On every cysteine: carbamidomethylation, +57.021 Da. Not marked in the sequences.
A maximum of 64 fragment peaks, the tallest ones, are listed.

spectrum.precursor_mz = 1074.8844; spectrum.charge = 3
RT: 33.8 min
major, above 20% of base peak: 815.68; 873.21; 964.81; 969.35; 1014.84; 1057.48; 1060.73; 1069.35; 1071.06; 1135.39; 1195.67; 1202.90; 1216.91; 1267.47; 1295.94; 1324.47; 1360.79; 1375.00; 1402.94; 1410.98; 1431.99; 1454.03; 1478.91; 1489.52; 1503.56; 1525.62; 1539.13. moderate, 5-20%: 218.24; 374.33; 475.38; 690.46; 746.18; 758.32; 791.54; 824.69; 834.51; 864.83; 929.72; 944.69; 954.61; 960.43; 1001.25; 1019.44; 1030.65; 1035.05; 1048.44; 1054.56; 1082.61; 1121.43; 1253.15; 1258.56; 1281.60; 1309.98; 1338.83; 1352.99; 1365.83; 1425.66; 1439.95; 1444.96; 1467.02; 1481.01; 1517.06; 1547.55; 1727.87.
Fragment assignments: y2 +AK = 218.24, y4 +GV = 374.33, y5 +T = 475.38, y8 +GGT = 690.46, y9 +T = 791.54, y10 +Y = 954.61, y11 +Q = 1082.61, y12 +L = 1195.67, y14 +AV = 1365.83, y15 +I = 1478.91, b8 = 834.51, b10 +PV = 1030.65, b15++ = 815.68, b16++ +D = 873.21, b17++ +I = 929.72, b18++ +A = 964.81, b19++ +V = 1014.84, b20++ +L = 1071.06, b21++ +Q = 1135.39, b22++ +Y = 1216.91, b23++ +T = 1267.47, b24++ +G = 1295.94, b25++ +G = 1324.47, b26++ +T = 1375.00, b27++ +T = 1425.66, b28++ +G = 1454.03, b29++ +V = 1503.56, b30++ +A = 1539.13, y27-H2O++ = 1439.95, b28-H2O++ = 1444.96
Matches:
#1 (pyro)-QGASSTYRPVSIQRDDIAVLQYTGGTTGVAK (0.99)
Mods: cyclisation to pyroglutamate on the N-terminus; Theoretical neutral mass: 3221.6317 Da; Bonds covered: 18 of 30; Residues whose order the peaks leave open: Q1-R8, P9-V10, S11-D15

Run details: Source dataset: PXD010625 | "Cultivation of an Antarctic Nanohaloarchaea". Conditions of this sample: run type: fraction series; organism: Candidatus Nanohaloarchaeum antarcticus with Halorubrum lacusprofundi (enrichment co-culture); material: cells (whole cell protein extract); extract: SDS-PAGE gel slice, in-gel trypsin digest; fraction: gel slice 52-95 kDa. Peptides were produced with trypsin as the protease. Mass spectrometer: Orbitrap Fusion Lumos. Fragment masses are of low resolution, good to about 0.5 m/z.